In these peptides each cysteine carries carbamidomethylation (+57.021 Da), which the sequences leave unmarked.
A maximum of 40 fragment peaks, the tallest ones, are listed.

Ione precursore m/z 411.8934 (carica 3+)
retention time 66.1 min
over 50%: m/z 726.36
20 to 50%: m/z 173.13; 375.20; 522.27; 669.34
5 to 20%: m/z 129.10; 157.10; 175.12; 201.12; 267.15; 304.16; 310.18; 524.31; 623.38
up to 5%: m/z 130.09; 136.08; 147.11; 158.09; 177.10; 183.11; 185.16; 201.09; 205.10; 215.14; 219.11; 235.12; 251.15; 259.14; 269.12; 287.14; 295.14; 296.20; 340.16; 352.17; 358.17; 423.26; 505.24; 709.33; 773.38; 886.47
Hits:
#1 LPHLHQWFR - good, 90%
Modifications: none; Intensity explained: 7%; Backbone bonds with an ion: 3 of 8
Identified fragments:
mz,ion
158.09,y1-NH3
175.12,y1
773.38,y5
886.47,y6

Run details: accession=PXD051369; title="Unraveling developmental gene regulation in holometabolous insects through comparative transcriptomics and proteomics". Sample organism: Bombyx mori. The sample: material: whole animal; time: egg, freshly laid (white); stage: egg. Digestion enzyme: trypsin. Fragmentation: HCD; instrument: Orbitrap Exploris 480.